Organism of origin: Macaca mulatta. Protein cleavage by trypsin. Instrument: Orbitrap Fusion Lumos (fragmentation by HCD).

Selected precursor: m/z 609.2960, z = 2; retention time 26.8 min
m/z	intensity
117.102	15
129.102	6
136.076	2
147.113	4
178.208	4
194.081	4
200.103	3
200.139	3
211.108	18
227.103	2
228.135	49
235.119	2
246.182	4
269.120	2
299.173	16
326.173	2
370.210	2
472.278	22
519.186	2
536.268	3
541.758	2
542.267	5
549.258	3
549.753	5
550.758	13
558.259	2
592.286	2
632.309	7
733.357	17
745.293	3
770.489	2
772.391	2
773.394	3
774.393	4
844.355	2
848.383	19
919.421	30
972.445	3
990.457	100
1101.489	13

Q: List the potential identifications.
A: VQAADTC(cam)PEVK
Probability: 0.99

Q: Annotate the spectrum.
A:
  129.102 y1-18
  147.113 y1
  200.103 QA internal
  200.139 a2
  211.108 b2-17
  227.103 PE internal
  228.135 b2
  246.182 y2
  299.173 b3
  326.173 PEV internal
  370.210 b4
  472.278 y4
  550.758 y10-18^2
  632.309 y5
  733.357 y6
  848.383 y7
  919.421 y8
  972.445 y9-18
  990.457 y9
  1101.489 y10-17

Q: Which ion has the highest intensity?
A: It is y9 at m/z 990.457: the last 9 residues (AADTCPEVK), charge 1+.